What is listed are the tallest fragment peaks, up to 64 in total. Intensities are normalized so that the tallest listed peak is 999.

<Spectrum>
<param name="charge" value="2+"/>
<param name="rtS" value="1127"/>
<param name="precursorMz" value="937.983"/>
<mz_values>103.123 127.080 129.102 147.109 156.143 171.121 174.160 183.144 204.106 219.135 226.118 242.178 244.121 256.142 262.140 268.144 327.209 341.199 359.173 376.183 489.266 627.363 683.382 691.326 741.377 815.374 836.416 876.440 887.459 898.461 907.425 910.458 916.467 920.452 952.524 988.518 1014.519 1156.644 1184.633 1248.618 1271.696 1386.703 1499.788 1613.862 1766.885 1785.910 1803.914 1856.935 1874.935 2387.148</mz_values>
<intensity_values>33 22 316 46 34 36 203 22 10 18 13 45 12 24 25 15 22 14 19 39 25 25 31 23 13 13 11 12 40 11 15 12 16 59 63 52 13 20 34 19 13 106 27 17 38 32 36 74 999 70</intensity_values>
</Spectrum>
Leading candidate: GSNVIRPYTPVSDINDK
Confidence: almost certain, 98%
Could also be: -
Chemical formula: C81H131N23O28
Intensity explained: 27%
Bonds covered: 8 of 16
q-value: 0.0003
Neutral mass: 1873.951 Da
Marked peaks: 262.140 y2+, 376.183 y3+, 489.266 y4+, 691.326 y6+, 1248.618 y11+, 627.363 b6+, 887.459 b8+, 988.518 b9+, 1184.633 b11+, 1271.696 b12+, 1386.703 b13+, 1499.788 b14+, 129.102 y1-H2O+, 741.377 b14-H2O++, 1156.644 a11+

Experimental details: Digestion was done with trypsin.